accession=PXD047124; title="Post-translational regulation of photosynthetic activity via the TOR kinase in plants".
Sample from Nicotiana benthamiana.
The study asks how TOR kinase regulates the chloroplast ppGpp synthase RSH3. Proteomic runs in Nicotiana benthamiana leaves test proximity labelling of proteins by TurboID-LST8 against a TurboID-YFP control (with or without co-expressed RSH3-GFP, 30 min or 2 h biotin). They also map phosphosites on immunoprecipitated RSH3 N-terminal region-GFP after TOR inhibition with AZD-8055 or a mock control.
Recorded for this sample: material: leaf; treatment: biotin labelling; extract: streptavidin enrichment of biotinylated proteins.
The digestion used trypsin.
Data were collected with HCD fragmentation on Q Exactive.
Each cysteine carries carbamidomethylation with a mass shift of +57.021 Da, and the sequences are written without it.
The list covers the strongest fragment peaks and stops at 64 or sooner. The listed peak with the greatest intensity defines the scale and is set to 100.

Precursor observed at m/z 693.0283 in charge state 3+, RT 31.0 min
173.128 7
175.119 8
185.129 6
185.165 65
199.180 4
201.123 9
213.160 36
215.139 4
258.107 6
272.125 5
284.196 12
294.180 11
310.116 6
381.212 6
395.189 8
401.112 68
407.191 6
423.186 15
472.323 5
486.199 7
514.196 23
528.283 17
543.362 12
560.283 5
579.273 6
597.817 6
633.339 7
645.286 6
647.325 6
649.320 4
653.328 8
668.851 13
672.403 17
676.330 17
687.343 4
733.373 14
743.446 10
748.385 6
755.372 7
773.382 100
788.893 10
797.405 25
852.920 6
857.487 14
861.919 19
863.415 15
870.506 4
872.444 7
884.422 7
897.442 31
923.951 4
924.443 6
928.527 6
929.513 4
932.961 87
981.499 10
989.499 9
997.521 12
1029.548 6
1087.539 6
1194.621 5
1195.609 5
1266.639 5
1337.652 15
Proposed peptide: VIAAEQEAAGRPQLDFSFK
Match confidence: very strong
Could also be: none in contention
Formula: C93H145N25O29 | Monoisotopic mass: 2076.0640 Da | Error: -0.4 ppm | Backbone bonds with an ion: 13 of 18 | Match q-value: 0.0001 | Protein: Translocase of chloroplast 90, chloroplastic-like (LOC107825643, A0AC58RY12) | Location: 153-171 | Precursor neutral mass: 2076.063 Da | Order taken from the database: G10-R11, P12-D15, F18-K19
Fragment annotation: y17²⁺ at 932.961; a2 at 185.165; b2 at 213.160; y16²⁺ at 897.442; y14²⁺ at 797.405; y15²⁺ at 861.919; y4 at 528.283; y13²⁺ at 733.373; y12²⁺ at 668.851; b3 at 284.196; y2 at 294.180; y14-NH3²⁺ at 788.893; y8 at 981.499; y18²⁺ at 989.499; y11²⁺ at 633.339; y17-NH3²⁺ at 924.443; internal EQ at 258.107; y10²⁺ at 597.817; y3 at 381.212; y15-H2O²⁺ at 852.920; internal IA at 185.129; internal AAE at 272.125; y10 at 1194.621; y17-H2O²⁺ at 923.951; precursor-NH3³⁺ at 687.343